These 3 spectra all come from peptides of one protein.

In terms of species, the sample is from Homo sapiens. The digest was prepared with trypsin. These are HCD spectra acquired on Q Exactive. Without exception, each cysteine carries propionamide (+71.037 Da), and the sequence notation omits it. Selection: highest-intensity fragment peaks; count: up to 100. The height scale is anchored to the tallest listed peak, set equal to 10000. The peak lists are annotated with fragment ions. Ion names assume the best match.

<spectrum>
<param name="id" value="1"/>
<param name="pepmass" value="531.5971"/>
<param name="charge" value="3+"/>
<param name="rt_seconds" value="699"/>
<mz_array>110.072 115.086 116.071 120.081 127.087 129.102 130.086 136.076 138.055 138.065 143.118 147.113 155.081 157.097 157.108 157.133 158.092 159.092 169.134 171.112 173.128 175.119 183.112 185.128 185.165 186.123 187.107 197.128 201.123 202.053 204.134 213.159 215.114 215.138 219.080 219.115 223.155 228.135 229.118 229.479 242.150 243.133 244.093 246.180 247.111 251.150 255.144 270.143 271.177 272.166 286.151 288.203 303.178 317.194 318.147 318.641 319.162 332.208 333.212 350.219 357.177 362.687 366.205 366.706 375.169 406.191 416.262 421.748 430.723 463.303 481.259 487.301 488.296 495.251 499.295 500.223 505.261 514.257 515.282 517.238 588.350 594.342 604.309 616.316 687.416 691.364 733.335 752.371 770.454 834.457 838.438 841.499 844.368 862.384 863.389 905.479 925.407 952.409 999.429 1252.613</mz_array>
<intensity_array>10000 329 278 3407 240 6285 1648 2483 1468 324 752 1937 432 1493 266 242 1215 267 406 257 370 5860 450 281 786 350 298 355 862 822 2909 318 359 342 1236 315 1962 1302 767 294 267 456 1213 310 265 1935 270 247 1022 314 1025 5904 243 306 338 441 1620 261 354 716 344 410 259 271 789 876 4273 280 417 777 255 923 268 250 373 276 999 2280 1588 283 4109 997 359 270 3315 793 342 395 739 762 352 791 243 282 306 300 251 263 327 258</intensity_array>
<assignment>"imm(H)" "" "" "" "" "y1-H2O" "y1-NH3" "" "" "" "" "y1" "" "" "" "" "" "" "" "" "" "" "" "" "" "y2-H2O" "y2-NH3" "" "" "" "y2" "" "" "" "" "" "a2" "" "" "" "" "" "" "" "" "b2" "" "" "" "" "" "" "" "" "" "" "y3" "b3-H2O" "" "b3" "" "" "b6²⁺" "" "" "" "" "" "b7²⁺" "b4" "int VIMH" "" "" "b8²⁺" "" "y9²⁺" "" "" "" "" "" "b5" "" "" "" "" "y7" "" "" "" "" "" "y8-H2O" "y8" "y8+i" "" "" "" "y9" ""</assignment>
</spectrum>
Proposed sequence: HLVIMHEEGEVDGK
ID confidence: 99%

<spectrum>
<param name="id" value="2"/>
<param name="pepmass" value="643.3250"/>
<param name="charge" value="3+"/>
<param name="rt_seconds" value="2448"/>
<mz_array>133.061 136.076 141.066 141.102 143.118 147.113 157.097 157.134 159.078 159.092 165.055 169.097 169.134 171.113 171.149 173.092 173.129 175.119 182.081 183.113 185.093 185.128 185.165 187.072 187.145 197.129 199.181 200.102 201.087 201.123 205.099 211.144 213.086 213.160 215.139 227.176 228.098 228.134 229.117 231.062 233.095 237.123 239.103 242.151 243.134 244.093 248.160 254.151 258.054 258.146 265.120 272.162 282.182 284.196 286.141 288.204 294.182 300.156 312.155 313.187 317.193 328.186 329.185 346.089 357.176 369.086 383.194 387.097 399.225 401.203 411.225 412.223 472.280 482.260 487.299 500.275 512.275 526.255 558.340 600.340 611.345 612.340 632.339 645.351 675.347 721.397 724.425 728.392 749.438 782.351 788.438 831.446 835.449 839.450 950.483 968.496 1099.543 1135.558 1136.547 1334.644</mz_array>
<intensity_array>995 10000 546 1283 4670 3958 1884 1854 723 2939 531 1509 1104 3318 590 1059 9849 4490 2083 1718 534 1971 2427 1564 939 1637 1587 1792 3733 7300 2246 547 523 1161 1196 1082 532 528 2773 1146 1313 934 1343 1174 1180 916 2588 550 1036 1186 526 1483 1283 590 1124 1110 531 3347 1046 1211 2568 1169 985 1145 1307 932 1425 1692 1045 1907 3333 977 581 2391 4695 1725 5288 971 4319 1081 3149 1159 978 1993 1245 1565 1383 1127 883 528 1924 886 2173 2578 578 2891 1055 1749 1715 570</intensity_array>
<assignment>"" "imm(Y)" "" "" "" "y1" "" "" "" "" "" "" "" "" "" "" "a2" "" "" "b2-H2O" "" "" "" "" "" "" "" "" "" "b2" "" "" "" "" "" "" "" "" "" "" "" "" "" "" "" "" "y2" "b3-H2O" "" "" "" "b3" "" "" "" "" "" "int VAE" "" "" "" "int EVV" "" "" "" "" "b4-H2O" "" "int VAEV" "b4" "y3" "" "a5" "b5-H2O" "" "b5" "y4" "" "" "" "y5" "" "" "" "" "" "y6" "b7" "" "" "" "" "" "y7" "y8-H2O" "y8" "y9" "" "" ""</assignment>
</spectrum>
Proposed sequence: TVAEVVETMEDLVTYTK
ID confidence: 99%

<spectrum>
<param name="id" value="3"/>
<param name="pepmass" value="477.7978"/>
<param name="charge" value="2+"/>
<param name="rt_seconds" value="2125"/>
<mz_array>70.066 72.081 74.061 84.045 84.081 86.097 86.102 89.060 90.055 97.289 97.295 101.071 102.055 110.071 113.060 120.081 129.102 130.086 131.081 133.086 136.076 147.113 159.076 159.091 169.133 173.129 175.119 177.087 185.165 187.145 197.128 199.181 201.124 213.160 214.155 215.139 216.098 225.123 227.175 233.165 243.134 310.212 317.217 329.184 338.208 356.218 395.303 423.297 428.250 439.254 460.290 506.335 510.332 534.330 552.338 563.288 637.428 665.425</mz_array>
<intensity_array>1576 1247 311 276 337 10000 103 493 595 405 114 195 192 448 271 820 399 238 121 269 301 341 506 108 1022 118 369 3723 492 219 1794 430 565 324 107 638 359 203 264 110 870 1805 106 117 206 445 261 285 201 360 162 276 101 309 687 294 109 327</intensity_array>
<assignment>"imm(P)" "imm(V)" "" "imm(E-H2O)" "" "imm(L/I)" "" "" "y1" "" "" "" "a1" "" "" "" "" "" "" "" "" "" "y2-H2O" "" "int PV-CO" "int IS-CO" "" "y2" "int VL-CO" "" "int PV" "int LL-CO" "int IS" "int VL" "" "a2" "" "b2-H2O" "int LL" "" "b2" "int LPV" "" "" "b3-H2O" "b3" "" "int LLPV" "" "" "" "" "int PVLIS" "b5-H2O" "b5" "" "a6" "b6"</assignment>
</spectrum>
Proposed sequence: ELLPVLISA
ID confidence: 99%

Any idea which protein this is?
Vinculin (VCL, P18206).

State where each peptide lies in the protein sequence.
HLVIMHEEGEVDGK (22-35), TVAEVVETMEDLVTYTK (146-162), ELLPVLISA (200-208).

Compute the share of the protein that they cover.
In residues: 40 of 1134, or 4%.